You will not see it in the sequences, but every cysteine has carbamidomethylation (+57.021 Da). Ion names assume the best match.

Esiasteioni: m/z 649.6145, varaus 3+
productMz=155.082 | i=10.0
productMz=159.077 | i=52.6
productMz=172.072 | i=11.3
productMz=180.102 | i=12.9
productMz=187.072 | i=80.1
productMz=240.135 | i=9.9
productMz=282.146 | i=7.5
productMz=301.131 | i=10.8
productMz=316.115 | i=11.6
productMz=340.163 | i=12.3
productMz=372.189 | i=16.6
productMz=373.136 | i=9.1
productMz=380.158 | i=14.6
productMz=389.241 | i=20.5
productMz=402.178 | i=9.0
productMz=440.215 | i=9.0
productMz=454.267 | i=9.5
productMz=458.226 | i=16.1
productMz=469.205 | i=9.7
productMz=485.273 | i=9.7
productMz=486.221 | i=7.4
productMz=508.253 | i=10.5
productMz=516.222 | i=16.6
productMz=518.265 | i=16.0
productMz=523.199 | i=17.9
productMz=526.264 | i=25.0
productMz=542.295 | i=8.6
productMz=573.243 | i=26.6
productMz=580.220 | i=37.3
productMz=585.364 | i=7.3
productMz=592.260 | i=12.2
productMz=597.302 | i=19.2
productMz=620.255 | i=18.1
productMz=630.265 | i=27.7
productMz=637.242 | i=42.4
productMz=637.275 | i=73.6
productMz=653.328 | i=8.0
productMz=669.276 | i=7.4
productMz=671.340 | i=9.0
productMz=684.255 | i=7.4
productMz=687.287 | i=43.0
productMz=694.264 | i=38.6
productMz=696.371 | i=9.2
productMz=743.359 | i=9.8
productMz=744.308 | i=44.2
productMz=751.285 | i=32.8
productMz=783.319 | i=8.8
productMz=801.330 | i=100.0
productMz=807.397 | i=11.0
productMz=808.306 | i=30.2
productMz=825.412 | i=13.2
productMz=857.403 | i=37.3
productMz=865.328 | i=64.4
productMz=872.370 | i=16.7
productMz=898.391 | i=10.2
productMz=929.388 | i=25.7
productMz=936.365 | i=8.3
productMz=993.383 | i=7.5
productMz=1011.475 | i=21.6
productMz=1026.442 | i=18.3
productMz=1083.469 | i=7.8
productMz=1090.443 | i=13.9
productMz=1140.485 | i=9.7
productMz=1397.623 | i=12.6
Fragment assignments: y4 (523.199), y5 +G (580.220), y6 +G (637.242), y7 +G (694.264), y8 +G (751.285), y9 +G (808.306), y10 +G (865.328), y11 +A (936.365), y12 +G (993.383), y13 +P (1090.443), b2 +GE (187.072), b3 +E (316.115), b4 +G (373.136), b5 +L (486.221), b7 +KE (743.359), b9 +GG (857.403), b11 +PG (1011.475), y2-H2O (301.131), y3-CH4SO (402.178), y5-CH4SO (516.222), y6-CH4SO (573.243), y7-CH4SO (630.265), y8-CH4SO (687.287), y9-CH4SO (744.308), y10-CH4SO (801.330), y12-CH4SO (929.388), y13-CH4SO (1026.442), y14-CH4SO (1083.469), y15-CH4SO (1140.485), y17-CH4SO (1397.623), y20-NH3^2 (872.370), a2 (159.077), a5 (458.226), int GP (155.082), int GGG (172.072), int PGAGG (340.163), int KEGG (372.189)
Best match: GEEGLKEGGPGAGGGGGGGM(ox)HY
Confidence in the match: 0.99
Modified residues: oxidation on M20
Theoretical neutral mass: 1945.8225 Da
Mass error: -0.4 ppm
Matched intensity: 72%
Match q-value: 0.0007
Protein's organism: Caenorhabditis elegans
Residues whose order the peaks leave open: G1-E2, K6-E7, G19-Y22

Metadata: The sample comes from Caenorhabditis elegans. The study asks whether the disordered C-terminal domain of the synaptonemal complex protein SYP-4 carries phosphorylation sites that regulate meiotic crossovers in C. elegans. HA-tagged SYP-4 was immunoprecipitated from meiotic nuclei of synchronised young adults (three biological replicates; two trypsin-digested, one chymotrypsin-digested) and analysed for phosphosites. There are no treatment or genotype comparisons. Sample conditions: strain: syp-4::ha(ie29); gfp::cosa-1(meIs8); genotype: HA-tagged SYP-4, GFP-tagged COSA-1; material: meiotic nuclei from germline; time: young adult (48 hours after L1); medium: peptone-enriched nematode growth medium with E. coli OP50; treatment: bait: anti-HA antibody (SYP-4::HA); extract: anti-HA immunoprecipitation, in-gel digestion. The proteins underwent chymotrypsin digestion.